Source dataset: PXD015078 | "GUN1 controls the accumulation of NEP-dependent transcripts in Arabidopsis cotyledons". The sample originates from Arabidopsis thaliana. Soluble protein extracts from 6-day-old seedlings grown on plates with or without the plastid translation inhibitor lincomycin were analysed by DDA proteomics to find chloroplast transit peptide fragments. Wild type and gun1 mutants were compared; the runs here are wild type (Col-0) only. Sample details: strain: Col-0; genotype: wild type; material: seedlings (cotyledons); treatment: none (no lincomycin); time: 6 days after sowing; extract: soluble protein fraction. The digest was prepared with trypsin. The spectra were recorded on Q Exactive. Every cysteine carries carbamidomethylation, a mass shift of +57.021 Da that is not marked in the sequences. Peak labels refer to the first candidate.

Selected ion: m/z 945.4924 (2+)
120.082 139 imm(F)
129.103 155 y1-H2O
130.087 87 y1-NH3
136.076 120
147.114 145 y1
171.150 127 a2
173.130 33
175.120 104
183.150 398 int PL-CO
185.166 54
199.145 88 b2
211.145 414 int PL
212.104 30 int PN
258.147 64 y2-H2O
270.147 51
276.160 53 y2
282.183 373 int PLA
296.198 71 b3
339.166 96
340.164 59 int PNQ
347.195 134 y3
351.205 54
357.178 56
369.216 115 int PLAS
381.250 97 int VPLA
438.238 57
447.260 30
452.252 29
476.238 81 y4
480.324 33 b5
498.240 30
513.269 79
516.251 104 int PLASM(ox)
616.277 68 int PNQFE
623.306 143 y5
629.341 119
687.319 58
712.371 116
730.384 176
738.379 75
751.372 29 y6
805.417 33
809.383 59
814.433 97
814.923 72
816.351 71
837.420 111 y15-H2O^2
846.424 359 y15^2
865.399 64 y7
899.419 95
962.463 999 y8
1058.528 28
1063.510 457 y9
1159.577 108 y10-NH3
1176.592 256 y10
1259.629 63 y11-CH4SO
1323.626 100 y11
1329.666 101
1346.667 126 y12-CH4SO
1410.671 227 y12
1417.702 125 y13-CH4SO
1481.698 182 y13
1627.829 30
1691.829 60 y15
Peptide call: VVPLASM(ox)LTPNQFEAEK (prob. 99%)
Mods: oxidation on M7 | Molecular formula: C84H136N20O27S | Theoretical neutral mass: 1888.9605 Da | Share of listed intensity explained: 76% | Cleavages seen: 15 of 16 | Order not shown by the fragments: none